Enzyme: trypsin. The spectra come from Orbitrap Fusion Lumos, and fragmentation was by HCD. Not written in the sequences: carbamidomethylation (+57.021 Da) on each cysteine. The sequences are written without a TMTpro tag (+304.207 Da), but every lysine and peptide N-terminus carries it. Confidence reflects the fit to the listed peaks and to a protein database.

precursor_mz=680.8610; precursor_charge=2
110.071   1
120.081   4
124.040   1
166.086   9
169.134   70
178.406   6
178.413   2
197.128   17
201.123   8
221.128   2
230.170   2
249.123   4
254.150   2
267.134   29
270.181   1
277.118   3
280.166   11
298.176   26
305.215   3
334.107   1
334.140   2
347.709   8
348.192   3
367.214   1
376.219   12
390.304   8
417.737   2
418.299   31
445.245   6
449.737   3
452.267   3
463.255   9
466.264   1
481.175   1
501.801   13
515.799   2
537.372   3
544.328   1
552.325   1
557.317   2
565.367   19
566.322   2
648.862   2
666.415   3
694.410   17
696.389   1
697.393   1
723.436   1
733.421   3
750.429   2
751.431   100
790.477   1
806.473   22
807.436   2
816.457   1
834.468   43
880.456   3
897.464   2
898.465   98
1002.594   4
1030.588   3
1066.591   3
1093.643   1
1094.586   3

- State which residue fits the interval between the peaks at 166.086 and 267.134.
  Gap: 101.048 | Match: threonine (T) | Residue mass: 101.048

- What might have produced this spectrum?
  IFEGM(+15.99)PVTF (0.99)

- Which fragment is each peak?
  y1 (166.086), y2 (267.134), y4 (463.255), b1 (418.299), b2 (565.367), b3 (694.410), b4 (751.431), b5 (898.465), b7 (1094.586), y2-H2O (249.123), y3-H2O (348.192), y4-H2O (445.245), b4-H2O (733.421), b5-CH4SO (834.468), b5-H2O (880.456), b7-CH4SO (1030.588), a1 (390.304), a2 (537.372), a3 (666.415), a4 (723.436), a7 (1066.591), prec-CH4SO 2+ (648.862), internal PV-CO (169.134), internal PV (197.128), internal VT (201.123), internal FE (277.118), internal PVT-H2O (280.166), internal PVT (298.176), internal EGM(+15.99) (334.107), internal FEG (334.140), internal FEGM(+15.99) (481.175), immonium F (120.081), whole tag (305.215)

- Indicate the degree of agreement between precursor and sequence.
  m/z calculated: 680.8607. Resulting error: +0.4 ppm.

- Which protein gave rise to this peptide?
  Palladin (PALLD, Q8WX93), residues 1012 to 1020.

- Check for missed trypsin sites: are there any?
  No missed sites.